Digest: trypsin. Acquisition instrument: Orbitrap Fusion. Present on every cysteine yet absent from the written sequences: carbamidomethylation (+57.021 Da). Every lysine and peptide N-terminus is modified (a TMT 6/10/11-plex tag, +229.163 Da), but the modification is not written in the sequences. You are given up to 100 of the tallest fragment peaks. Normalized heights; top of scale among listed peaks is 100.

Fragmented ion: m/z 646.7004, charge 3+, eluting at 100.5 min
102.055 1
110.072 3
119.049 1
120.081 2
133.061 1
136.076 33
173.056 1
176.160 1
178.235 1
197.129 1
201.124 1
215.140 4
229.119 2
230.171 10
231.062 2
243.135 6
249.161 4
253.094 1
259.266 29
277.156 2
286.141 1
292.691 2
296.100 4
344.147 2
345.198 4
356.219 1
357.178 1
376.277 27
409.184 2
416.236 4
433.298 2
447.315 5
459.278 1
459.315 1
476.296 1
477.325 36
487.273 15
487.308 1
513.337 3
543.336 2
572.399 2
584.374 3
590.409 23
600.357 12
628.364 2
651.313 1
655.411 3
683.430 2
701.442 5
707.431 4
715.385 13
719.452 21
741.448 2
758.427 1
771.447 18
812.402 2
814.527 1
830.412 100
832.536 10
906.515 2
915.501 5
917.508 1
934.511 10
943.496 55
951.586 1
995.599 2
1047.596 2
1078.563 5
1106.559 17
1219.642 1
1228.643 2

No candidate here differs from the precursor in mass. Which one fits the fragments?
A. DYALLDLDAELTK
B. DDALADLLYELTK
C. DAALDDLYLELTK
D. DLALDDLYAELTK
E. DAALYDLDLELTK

C = DAALDDLYLELTK. Totals of matched b and y ions: 6 for A, 10 for B, 15 for C, 6 for D and 11 for E.

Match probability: 0.99
Marked peaks:
mz,ion
102.06,immonium E
136.08,immonium Y
197.13,internal LT-H2O
201.12,internal LD-CO
215.14,internal LT
229.12,internal LD
230.17,whole tag
231.06,internal DD
243.14,internal LE
249.16,internal LY-CO
277.16,internal LY
344.15,internal LDD
345.20,b1
356.22,internal LEL
376.28,y1
416.24,b2
459.28,a3
459.32,y2-H2O
477.33,y2
487.27,b3
572.40,y3-H2O
590.41,y3
600.36,b4
701.44,y4-H2O
715.39,b5
719.45,y4
812.40,b6-H2O
814.53,y5-H2O
830.41,b6
832.54,y5
915.50,a7
943.50,b7
995.60,y6
1078.56,a8
1106.56,b8
1219.64,b9